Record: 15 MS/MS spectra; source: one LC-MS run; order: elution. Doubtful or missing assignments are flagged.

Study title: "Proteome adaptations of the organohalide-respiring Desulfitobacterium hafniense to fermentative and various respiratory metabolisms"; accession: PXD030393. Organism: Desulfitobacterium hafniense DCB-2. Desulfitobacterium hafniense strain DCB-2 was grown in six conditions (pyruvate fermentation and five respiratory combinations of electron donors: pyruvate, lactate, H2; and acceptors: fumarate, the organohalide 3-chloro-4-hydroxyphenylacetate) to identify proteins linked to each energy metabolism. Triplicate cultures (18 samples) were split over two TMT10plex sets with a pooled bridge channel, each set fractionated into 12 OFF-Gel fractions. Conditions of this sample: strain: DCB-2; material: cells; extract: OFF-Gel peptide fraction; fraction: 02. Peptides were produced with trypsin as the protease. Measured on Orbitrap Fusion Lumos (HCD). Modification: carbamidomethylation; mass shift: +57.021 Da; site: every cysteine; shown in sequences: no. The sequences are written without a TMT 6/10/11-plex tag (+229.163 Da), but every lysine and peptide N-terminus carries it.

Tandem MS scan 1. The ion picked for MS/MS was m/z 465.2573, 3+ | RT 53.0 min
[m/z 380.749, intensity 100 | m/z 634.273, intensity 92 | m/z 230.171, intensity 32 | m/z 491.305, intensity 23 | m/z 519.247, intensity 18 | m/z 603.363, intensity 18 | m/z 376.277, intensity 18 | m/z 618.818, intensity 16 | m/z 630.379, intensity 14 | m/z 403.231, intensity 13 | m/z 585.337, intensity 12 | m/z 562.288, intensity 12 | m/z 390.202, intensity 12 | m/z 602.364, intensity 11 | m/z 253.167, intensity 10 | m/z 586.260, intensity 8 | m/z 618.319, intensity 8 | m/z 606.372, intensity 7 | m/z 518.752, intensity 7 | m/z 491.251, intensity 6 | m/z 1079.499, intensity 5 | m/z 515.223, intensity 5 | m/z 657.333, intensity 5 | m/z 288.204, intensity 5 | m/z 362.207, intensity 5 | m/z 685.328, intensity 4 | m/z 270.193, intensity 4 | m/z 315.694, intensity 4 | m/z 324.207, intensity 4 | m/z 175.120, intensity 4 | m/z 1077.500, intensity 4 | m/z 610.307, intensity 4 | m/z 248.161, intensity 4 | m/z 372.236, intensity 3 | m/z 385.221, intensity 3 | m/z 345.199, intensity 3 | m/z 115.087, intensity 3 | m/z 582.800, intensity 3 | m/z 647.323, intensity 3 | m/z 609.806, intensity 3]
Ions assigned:
  376.277 y1
  491.305 y2
  324.207 y3^2+
  380.749 y4^2+
  390.202 b1
  519.247 b2
  634.273 b3
  630.379 y3-17
  315.694 y3-17^2+
  372.236 y4-17^2+
  362.207 a1
  491.251 a2
  270.193 int(IR)
  385.221 int(DIR)
  230.171 whole tag
Proposed peptide: CEDIRDK (0.99)
Modifications: only the fixed ones; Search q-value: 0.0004; Taxon: Desulfitobacterium hafniense

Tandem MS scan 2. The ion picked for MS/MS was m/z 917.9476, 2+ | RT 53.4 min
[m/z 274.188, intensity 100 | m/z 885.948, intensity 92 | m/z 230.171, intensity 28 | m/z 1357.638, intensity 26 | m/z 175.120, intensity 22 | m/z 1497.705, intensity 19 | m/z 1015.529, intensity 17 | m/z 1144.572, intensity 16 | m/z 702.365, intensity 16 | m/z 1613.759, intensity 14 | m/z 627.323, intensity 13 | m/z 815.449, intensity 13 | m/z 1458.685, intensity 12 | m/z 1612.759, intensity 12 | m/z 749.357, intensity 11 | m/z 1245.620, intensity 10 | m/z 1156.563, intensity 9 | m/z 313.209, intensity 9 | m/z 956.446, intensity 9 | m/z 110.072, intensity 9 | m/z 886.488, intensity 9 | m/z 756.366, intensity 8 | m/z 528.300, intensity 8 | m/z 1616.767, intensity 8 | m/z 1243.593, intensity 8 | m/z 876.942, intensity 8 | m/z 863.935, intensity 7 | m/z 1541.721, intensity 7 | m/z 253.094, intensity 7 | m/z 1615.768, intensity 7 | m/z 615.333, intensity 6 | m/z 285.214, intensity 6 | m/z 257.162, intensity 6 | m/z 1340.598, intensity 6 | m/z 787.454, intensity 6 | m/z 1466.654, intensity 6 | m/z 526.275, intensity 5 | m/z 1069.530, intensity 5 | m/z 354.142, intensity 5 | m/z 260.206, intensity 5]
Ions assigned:
  175.120 y1
  274.188 y2
  526.275 y4
  627.323 y5
  756.366 y6
  956.446 y8
  1069.530 y9
  1156.563 y10
  1243.593 y11
  1357.638 y12
  1458.685 y13
  257.162 y2-17
  528.300 b3-64
  615.333 b4-64
  702.365 b5-64
  815.449 b6-64
  886.488 b7-64
  1015.529 b8-64
  1144.572 b9-64
  1245.620 b10-64
  1497.705 b12-64
  885.948 p-64^2+
  253.094 int(HD)
  354.142 int(THD)
  110.072 Imm-H
  230.171 whole tag
Proposed peptide: M[+15.9949]TNSSIAEETHDVR (0.99)
Modifications: oxidation on M1; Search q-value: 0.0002; Taxon: Desulfitobacterium hafniense

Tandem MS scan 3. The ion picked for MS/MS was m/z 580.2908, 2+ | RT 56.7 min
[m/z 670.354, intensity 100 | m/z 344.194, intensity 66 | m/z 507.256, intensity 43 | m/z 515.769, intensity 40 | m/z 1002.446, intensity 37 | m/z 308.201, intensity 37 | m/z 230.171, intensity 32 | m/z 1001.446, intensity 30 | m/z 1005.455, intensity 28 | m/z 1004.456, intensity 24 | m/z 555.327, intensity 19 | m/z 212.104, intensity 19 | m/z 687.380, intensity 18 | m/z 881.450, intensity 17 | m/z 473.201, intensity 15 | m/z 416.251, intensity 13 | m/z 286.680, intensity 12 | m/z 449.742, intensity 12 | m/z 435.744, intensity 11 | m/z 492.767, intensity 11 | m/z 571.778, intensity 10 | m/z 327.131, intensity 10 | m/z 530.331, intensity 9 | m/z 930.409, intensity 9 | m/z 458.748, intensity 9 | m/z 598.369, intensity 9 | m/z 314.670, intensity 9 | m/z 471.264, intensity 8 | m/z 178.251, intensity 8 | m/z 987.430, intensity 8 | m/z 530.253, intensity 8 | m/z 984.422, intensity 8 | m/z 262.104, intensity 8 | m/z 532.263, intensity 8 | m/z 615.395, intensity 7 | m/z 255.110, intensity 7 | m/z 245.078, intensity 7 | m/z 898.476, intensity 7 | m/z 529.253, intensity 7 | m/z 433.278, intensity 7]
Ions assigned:
  262.104 y2
  473.201 y4
  416.251 b1
  687.380 b3
  898.476 b5
  449.742 b5^2+
  245.078 y2-17
  555.327 b2-17
  670.354 b3-17
  881.450 b5-17
  571.778 p-17^2+
  327.131 int(DPN)
  230.171 whole tag
Proposed peptide: WRDPNNE (0.95)
Modifications: only the fixed ones; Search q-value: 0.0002; Taxon: Desulfitobacterium hafniense

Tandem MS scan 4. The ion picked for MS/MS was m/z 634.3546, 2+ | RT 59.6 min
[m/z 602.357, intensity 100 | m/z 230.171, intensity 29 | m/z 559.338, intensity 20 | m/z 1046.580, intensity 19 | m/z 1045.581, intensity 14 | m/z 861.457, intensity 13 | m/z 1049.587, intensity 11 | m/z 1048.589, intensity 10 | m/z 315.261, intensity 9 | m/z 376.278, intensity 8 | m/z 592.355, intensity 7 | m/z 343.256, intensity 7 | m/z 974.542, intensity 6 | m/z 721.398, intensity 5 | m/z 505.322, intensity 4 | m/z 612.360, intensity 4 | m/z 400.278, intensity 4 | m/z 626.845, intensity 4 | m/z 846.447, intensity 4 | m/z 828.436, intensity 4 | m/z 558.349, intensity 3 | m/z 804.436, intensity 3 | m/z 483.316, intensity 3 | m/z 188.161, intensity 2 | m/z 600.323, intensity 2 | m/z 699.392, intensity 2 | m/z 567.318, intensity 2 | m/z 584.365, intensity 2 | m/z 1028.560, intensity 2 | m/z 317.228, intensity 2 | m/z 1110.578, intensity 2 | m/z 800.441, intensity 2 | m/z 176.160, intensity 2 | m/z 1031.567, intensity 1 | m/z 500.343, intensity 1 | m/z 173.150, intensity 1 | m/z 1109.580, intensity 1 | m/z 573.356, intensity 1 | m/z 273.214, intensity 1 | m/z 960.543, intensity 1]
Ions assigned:
  376.278 y1
  505.322 y2
  592.355 y3
  721.398 y4
  343.256 b1
  400.278 b2
  804.436 y5-64
  861.457 y6-64
  483.316 b3-64
  612.360 b4-64
  699.392 b5-64
  828.436 b6-64
  315.261 a1
  602.357 p-64^2+
  230.171 whole tag
Proposed peptide: LGM[+15.9949]ESEK (0.90)
Modifications: oxidation on M3; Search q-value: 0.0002; Taxon: Desulfitobacterium hafniense

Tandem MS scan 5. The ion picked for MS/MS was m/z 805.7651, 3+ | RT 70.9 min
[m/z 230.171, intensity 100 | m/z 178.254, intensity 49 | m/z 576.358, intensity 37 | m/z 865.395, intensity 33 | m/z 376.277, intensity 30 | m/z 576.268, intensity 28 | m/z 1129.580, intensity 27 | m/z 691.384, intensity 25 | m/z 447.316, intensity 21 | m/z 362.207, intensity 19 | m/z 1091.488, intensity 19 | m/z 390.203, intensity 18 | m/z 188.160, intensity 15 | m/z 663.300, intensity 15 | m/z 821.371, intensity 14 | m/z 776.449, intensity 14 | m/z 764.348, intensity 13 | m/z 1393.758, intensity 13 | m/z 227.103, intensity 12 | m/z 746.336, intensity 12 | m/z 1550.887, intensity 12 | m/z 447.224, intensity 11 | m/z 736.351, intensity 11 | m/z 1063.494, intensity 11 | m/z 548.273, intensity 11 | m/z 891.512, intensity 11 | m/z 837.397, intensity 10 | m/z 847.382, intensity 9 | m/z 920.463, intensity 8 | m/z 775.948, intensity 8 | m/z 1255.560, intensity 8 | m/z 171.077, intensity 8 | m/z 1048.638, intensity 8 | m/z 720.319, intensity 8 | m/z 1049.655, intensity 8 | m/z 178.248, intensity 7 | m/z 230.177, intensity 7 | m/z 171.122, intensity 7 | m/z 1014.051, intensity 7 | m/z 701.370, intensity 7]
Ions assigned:
  376.277 y1
  447.316 y2
  576.358 y3
  691.384 y4
  1048.638 y5
  1550.887 y9
  775.948 y9^2+
  390.203 b1
  447.224 b2
  576.268 b3
  663.300 b4
  764.348 b5
  865.395 b6
  1091.488 b8
  920.463 b12^2+
  746.336 b5-18
  847.382 b6-18
  362.207 a1
  548.273 a3
  736.351 a5
  837.397 a6
  1063.494 a8
  227.103 int(PE)
  230.171 whole tag
  776.449 y9^2+ M+1
Proposed peptide: CGESTTPEYIKDEAK (0.99)
Modifications: only the fixed ones; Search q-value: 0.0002; Taxon: Desulfitobacterium hafniense

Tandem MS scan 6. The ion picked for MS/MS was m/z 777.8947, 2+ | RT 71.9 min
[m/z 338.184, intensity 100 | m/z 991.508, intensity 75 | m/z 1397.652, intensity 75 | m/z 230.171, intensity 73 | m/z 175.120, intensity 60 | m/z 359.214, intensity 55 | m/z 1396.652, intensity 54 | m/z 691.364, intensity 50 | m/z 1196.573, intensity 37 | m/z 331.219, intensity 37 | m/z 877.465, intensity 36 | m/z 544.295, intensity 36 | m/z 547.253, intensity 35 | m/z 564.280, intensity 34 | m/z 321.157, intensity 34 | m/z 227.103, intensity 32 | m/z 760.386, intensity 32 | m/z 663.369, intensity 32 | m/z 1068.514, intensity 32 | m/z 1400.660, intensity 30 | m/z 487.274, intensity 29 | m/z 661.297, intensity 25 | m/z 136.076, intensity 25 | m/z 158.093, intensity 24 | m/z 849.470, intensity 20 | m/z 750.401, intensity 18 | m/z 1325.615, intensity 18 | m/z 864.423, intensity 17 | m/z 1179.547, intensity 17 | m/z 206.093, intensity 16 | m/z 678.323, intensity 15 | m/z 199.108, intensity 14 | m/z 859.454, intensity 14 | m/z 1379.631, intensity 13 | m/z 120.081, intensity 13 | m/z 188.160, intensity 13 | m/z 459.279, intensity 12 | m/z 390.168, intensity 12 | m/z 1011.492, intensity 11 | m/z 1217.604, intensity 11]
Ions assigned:
  175.120 y1
  338.184 y2
  564.280 y4
  678.323 y5
  864.423 y7
  1011.492 y8
  1068.514 y9
  1196.573 y10
  359.214 b1
  487.274 b2
  544.295 b3
  691.364 b4
  877.465 b6
  991.508 b7
  1217.604 b9
  158.093 y1-17
  321.157 y2-17
  547.253 y4-17
  661.297 y5-17
  1179.547 y10-17
  760.386 b5-18
  859.454 b6-18
  331.219 a1
  459.279 a2
  663.369 a4
  849.470 a6
  199.108 int(PE-28)
  227.103 int(PE)
  390.168 int(PEY)
  120.081 Imm-F
  136.076 Imm-Y
  230.171 whole tag
Proposed peptide: EQGFSVNPEYR (0.99)
Modifications: only the fixed ones; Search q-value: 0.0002; Taxon: Desulfitobacterium hafniense

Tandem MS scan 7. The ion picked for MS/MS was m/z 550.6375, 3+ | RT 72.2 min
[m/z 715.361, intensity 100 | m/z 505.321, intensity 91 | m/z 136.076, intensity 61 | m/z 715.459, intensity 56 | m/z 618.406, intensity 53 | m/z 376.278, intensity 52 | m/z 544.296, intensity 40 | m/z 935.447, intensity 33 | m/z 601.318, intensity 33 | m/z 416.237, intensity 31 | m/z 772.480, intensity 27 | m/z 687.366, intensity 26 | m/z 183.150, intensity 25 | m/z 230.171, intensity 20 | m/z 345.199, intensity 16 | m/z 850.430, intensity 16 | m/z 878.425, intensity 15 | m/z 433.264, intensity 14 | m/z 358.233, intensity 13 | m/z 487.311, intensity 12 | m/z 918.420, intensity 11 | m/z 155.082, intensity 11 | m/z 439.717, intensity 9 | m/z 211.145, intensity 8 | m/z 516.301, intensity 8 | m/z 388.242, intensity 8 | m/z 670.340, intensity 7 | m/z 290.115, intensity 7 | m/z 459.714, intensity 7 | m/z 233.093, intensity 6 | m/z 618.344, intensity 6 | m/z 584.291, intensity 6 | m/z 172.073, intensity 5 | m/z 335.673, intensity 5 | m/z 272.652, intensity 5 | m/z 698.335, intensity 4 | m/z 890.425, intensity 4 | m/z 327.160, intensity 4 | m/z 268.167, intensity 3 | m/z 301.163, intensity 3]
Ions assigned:
  376.278 y1
  505.321 y2
  618.406 y3
  715.459 y4
  358.233 y4^2+
  772.480 y5
  345.199 b1
  416.237 b2
  544.296 b3
  601.318 b4
  715.361 b5
  878.425 b6
  935.447 b7
  487.311 y2-18
  584.291 b4-17
  698.335 b5-17
  918.420 b7-17
  388.242 a2
  516.301 a3
  687.366 a5
  850.430 a6
  155.082 int(GP)
  172.073 int(GN)
  183.150 int(PL-28)
  211.145 int(PL)
  268.167 int(GPL)
  136.076 Imm-Y
  230.171 whole tag
Proposed peptide: DAQGNYGPLEK (0.99)
Modifications: only the fixed ones; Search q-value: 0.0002; Taxon: Desulfitobacterium hafniense

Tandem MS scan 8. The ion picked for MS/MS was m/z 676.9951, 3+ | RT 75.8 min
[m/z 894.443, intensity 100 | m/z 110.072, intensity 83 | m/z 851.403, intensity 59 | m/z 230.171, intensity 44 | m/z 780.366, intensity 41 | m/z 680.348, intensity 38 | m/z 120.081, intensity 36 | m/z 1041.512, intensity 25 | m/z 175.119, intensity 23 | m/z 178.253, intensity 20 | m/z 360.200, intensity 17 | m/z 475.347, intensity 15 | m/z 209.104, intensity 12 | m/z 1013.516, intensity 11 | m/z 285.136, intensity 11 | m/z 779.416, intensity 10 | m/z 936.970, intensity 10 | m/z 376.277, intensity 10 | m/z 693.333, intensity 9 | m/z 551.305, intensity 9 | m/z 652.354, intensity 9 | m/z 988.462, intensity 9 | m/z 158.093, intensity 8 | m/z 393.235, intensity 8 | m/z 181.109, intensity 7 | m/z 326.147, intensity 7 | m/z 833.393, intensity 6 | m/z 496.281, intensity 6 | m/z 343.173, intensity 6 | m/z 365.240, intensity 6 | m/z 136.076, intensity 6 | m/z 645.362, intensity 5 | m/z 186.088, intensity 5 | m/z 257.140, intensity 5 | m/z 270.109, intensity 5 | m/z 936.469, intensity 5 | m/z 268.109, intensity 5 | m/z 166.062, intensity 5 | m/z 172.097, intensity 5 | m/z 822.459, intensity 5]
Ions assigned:
  175.119 y1
  360.200 y3
  693.333 y6
  780.366 y7
  851.403 y8
  988.462 y9
  393.235 b1
  551.305 b3
  680.348 b4
  779.416 b5
  894.443 b6
  1041.512 b7
  158.093 y1-17
  343.173 y3-17
  833.393 y8-18
  365.240 a1
  652.354 a4
  1013.516 a7
  181.109 int(HA-28)
  186.088 int(GQ)
  209.104 int(HA)
  257.140 int(FH-28)
  285.136 int(FH)
  110.072 Imm-H
  120.081 Imm-F
  136.076 Imm-Y
  230.171 whole tag
Proposed peptide: YGTEVDFHASGFEGQR (0.99)
Modifications: only the fixed ones; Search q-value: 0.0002; Taxon: Desulfitobacterium hafniense

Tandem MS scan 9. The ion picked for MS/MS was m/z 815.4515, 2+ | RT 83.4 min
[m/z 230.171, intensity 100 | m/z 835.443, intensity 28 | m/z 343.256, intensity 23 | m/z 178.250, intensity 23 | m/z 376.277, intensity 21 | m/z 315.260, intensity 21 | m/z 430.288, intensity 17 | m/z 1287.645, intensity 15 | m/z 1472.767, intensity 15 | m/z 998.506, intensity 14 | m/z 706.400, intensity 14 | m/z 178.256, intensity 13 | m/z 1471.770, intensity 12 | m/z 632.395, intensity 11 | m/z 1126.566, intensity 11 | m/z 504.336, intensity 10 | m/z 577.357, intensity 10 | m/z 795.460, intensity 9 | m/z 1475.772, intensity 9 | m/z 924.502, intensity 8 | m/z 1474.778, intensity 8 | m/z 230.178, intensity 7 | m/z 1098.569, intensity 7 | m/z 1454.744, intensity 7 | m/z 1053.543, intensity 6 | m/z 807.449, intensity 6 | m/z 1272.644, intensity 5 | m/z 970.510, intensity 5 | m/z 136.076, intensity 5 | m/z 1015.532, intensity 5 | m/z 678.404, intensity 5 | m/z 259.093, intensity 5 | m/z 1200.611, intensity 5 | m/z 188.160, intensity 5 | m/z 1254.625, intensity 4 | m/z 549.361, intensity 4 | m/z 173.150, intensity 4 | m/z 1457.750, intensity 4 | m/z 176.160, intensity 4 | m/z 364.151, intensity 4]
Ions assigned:
  376.277 y1
  504.336 y2
  632.395 y3
  795.460 y4
  924.502 y5
  1053.543 y6
  1200.611 y7
  1287.645 y8
  343.256 b1
  430.288 b2
  577.357 b3
  706.400 b4
  835.443 b5
  998.506 b6
  1126.566 b7
  1254.625 b8
  315.260 a1
  549.361 a3
  678.404 a4
  807.449 a5
  970.510 a6
  1098.569 a7
  259.093 int(EE)
  364.151 int(SFE)
  136.076 Imm-Y
  230.171 whole tag
Proposed peptide: ISFEEYQQK (0.99)
Modifications: only the fixed ones; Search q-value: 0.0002; Taxon: Desulfitobacterium hafniense

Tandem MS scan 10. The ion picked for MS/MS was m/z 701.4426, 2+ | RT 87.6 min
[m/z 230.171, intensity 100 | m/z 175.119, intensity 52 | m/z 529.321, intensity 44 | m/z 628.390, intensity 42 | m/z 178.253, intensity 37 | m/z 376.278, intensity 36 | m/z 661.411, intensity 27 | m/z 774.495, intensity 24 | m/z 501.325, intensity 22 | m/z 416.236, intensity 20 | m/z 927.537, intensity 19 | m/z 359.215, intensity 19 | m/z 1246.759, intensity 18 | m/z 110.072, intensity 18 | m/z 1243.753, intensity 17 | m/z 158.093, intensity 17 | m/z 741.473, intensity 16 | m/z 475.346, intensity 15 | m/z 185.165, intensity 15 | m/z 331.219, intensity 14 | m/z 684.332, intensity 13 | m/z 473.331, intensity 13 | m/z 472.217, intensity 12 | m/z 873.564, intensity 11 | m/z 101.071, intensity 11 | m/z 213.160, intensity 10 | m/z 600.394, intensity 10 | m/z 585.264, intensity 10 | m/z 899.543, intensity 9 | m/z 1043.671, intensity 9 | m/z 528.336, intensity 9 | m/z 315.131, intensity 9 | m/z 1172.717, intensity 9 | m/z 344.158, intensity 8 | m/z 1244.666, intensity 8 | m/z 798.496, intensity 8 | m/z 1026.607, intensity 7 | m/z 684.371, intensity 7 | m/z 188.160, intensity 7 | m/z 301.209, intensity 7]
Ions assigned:
  376.278 y1
  475.346 y2
  661.411 y4
  774.495 y5
  873.564 y6
  1043.671 y8
  359.215 b1
  416.236 b2
  529.321 b3
  628.390 b4
  741.473 b5
  798.496 b6
  927.537 b7
  1026.607 b8
  331.219 a1
  501.325 a3
  600.394 a4
  899.543 a7
  185.165 int(LV-28)
  213.160 int(LV)
  230.171 whole tag
Proposed peptide: EGLVIGEVK (0.99)
Modifications: only the fixed ones; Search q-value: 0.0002; Taxon: Desulfitobacterium hafniense

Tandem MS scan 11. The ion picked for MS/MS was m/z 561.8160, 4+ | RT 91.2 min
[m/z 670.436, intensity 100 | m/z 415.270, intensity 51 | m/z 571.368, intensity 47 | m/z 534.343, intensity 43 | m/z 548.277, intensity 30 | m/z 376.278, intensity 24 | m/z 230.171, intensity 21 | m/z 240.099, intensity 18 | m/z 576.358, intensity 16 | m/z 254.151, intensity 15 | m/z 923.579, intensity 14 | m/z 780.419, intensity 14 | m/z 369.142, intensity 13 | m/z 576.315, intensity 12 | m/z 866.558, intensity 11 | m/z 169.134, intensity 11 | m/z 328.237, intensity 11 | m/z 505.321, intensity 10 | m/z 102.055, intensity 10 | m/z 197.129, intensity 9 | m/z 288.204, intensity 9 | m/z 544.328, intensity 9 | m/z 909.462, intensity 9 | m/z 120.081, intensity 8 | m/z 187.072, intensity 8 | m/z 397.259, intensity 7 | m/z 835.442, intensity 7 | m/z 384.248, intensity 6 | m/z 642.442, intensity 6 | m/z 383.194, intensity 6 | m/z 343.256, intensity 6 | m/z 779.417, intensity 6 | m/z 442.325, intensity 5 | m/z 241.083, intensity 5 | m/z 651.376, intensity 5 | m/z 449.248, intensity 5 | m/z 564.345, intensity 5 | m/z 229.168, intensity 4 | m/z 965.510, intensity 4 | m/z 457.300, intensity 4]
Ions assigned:
  376.278 y1
  102.055 Imm-E
  230.171 whole tag
Proposed peptide: SGTPAAQM[+15.9949]AEQIPLDIK (0.60)

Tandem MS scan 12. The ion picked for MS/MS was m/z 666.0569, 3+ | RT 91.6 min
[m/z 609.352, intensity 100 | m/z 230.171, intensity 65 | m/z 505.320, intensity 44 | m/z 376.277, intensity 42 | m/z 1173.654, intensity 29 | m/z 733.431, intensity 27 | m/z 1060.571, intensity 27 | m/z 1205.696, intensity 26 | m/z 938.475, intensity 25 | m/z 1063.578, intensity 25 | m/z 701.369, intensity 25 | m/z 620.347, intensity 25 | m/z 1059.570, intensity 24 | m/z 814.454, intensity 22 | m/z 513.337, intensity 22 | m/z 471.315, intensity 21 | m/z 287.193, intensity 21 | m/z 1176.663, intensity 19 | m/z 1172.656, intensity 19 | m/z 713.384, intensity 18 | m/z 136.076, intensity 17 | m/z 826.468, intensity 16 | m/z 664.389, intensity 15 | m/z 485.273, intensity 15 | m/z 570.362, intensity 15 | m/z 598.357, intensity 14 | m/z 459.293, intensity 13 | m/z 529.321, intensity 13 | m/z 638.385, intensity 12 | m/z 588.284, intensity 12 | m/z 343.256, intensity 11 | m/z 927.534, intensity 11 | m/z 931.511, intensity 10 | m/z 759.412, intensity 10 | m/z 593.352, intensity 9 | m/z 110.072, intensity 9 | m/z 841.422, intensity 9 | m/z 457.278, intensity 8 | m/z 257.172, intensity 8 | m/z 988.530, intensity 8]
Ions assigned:
  376.277 y1
  513.337 y2
  257.172 y2^2+
  588.284 b3
  701.369 b4
  814.454 b5
  927.534 b6
  110.072 Imm-H
  230.171 whole tag
Proposed peptide: DDQLIIINESIHK (0.99)
Modifications: only the fixed ones; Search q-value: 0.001; Taxon: Desulfitobacterium hafniense

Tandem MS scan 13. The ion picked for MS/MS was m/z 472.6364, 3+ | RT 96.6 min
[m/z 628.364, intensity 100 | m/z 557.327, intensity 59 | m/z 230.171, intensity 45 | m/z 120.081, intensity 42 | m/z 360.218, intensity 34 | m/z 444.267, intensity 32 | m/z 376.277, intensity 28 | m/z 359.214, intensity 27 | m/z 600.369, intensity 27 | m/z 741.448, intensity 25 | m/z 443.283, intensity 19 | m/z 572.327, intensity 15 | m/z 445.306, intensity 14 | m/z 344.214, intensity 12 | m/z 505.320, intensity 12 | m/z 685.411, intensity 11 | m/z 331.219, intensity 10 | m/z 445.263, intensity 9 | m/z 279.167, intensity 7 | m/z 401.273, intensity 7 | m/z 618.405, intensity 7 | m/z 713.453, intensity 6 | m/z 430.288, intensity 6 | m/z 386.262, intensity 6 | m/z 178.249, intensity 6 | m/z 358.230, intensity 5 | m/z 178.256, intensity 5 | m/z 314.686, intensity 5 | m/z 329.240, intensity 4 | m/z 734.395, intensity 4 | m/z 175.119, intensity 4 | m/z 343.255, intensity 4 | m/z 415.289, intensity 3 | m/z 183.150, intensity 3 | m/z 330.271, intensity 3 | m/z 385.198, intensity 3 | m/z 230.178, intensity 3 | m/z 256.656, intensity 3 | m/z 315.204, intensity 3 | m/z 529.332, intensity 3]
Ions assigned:
  376.277 y1
  505.320 y2
  618.405 y3
  358.230 b2
  572.327 b4
  685.411 b5
  445.263 a3
  230.171 whole tag
Proposed peptide: GADVLLLEK (0.55) / GADVIILEK (0.35)
Leucine and isoleucine cannot be told apart here.

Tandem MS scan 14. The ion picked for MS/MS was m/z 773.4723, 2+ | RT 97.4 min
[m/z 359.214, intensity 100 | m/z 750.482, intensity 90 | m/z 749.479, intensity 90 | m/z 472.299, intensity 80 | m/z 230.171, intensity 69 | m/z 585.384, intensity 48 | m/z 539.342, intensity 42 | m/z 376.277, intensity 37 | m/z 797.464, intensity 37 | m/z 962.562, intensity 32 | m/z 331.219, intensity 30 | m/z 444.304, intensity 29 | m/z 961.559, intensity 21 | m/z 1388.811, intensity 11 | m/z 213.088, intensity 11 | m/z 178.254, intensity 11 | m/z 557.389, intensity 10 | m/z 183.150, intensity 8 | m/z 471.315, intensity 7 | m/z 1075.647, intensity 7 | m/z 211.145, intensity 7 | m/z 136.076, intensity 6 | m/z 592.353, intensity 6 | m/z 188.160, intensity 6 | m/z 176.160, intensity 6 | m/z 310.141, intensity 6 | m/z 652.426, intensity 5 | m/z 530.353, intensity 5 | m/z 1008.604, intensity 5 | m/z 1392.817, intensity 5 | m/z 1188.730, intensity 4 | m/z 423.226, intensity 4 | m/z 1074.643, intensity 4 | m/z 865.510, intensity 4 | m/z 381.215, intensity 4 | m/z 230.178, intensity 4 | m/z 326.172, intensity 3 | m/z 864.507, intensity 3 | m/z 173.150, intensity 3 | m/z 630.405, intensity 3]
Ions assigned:
  376.277 y1
  539.342 y2
  652.426 y3
  749.479 y4
  864.507 y5
  961.559 y6
  1074.643 y7
  359.214 b1
  472.299 b2
  585.384 b3
  797.464 b5
  331.219 a1
  444.304 a2
  557.389 a3
  183.150 int(LP-28)
  211.145 int(LP)
  213.088 int(PD)
  310.141 int(PDP)
  326.172 int(LPD)
  423.226 int(LPDP)
  136.076 Imm-Y
  230.171 whole tag
Proposed peptide: EILPDPIYK (0.99)
Modifications: only the fixed ones; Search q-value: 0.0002; Taxon: Desulfitobacterium hafniense

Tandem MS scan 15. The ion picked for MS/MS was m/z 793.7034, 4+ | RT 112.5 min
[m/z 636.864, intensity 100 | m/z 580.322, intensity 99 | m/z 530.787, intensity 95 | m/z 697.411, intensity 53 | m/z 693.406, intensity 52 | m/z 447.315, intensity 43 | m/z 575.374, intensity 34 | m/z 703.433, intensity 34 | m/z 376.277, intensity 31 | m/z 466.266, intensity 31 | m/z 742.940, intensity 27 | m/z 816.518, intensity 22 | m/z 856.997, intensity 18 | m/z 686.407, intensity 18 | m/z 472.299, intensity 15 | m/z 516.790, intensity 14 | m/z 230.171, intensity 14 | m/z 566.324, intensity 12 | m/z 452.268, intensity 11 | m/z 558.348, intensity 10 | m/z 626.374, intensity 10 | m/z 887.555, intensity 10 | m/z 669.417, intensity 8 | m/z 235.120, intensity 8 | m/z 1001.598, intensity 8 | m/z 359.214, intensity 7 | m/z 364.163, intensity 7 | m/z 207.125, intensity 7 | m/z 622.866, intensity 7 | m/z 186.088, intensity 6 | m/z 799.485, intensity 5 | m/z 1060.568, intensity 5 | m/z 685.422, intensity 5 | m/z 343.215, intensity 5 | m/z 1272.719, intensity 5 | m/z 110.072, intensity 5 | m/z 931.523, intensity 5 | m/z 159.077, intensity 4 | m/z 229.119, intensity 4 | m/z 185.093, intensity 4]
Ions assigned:
  376.277 y1
  447.315 y2
  575.374 y3
  703.433 y4
  816.518 y5
  887.555 y6
  1001.598 y7
  359.214 b1
  472.299 b2
  626.374 b4
  697.411 b5
  931.523 b7
  466.266 b7^2+
  1060.568 b8
  530.787 b8^2+
  580.322 b9^2+
  1272.719 b10
  636.864 b10^2+
  693.406 b11^2+
  742.940 b12^2+
  799.485 b13^2+
  856.997 b14^2+
  558.348 y3-17
  685.422 y4-18
  686.407 y4-17
  669.417 a5
  159.077 int(TG)
  186.088 int(GQ)
  207.125 int(PH-28)
  229.119 int(EV)
  235.120 int(PH)
  364.163 int(PHE)
  110.072 Imm-H
  230.171 whole tag
Proposed peptide: EIPGAPHEVLLVLDATTGQNALQQAK (0.99)
Modifications: only the fixed ones; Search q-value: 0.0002; Taxon: Desulfitobacterium hafniense